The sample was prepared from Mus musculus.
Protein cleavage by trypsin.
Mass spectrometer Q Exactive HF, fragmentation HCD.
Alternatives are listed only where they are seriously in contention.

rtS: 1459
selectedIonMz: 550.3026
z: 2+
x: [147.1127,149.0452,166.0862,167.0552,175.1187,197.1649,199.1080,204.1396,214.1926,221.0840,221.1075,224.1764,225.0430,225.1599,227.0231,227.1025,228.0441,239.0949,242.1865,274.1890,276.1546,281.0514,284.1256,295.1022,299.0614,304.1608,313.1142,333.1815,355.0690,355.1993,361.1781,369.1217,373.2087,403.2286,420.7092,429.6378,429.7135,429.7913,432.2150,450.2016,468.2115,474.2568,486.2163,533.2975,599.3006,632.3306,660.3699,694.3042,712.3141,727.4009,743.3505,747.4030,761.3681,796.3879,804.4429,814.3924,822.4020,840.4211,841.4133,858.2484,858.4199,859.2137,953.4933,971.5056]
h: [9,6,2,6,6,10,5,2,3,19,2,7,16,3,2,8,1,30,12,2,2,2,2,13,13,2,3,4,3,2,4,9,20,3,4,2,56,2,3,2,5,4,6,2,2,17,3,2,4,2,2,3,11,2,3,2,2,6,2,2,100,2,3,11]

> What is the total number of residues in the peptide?
The peptide has 10 residues.

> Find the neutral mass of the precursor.
Evaluating 2 × (m/z − 1.00728) gives 1098.591 Da.

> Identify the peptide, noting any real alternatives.
KLPEGTTPEK
P(correct): 99%

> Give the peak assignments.
147.1127 → y1+
199.1080 → int TP
214.1926 → a2+
224.1764 → b2-H2O+
225.1599 → b2-NH3+
227.1025 → int PE
242.1865 → b2+
276.1546 → y2+
284.1256 → int PEG
355.1993 → y3-H2O+
373.2087 → y3+
420.7092 → y8-H2O++
429.7135 → y8++
474.2568 → y4+
486.2163 → int PEGTT
632.3306 → y6+
727.4009 → b7+
743.3505 → y7-H2O+
761.3681 → y7+
858.4199 → y8+
953.4933 → b9+
971.5056 → y9+

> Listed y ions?
y1, y2, y3, y4, y6, y7, y8 and y9.

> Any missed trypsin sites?
No cut occurred after K1, so the count is 1.